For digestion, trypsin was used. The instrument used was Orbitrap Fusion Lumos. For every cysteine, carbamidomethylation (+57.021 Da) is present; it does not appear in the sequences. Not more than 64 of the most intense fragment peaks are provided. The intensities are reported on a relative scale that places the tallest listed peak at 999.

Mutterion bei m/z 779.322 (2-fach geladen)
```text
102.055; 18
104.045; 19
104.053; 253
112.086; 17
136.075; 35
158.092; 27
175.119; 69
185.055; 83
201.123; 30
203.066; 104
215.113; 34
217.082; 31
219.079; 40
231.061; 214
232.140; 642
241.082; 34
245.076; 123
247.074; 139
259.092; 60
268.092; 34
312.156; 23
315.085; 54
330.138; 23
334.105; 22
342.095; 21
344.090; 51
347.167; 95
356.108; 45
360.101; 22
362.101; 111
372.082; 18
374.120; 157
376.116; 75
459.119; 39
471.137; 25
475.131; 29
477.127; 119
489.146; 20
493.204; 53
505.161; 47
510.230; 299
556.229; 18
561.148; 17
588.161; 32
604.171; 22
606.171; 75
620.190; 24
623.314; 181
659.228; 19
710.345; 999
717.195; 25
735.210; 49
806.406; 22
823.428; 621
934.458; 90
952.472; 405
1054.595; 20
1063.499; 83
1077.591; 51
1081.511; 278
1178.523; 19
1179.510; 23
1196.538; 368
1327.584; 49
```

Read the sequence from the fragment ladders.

The neutral mass calculated from the precursor m/z 779.322 and charge 2+ is 1556.629 Da.

y fragments, read from the C-terminus, starting with one water and one proton (19.018):
y1 175.119: +156.101 = R
y2 232.140: +57.021 = G
y3 347.167: +115.027 = D
y4 510.230: +163.063 = Y
y5 623.314: +113.084 = L/I
y6 710.345: +87.031 = S
y7 823.428: +113.083 = L/I
y8 952.472: +129.044 = E
y9 1081.511: +129.039 = E
y10 1196.538: +115.027 = D
y11 1327.584: +131.046 = M
From: last y ion; to: whole peptide (MH+); difference: 230.05 = tentatively D + D

b series | from N-terminus | start H+ (1.007):
b2 231.061: +230.054 = tentatively D + D
b3 362.101: +131.040 = M
b4 477.127: +115.026 = D
b5 606.171: +129.044 = E
b6 735.210: +129.039 = E

From these steps alone: <230.054>MDEELSLYDGR. Mass does not tell L from I, so L stands for either.

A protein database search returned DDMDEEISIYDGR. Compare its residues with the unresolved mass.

- DD: calculated 230.054, observed 230.054
Total: 1556.630 Da calculated, 1556.629 Da from the precursor.

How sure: confident
Annotation: E immonium 102.055 | M immonium 104.053 | R-NH3 immonium 112.086 | Y immonium 136.075 | y1-NH3 158.092 | y1 175.119 | IS internal 201.123 | a2 203.066 | y2-NH3 215.113 | DE-CO internal 217.082 | DM-CO internal 219.079 | b2 231.061 | y2 232.140 | EE-H2O internal 241.082 | DE internal 245.076 | DM internal 247.074 | EE internal 259.092 | y3-NH3 330.138 | a3 334.105 | b3-H2O 344.090 | y3 347.167 | DEE-H2O internal 356.108 | b3 362.101 | DEE internal 374.120 | MDE internal 376.116 | b4-H2O 459.119 | b4 477.127 | y4-NH3 493.204 | MDEE internal 505.161 | y4 510.230 | b5-H2O 588.161 | b5 606.171 | y5 623.314 | y6 710.345 | b6-H2O 717.195 | b6 735.210 | y7-NH3 806.406 | y7 823.428 | y8-H2O 934.458 | y8 952.472 | y9-H2O 1063.499 | y9 1081.511 | y10-H2O 1178.523 | y10-NH3 1179.510 | y10 1196.538 | y11 1327.584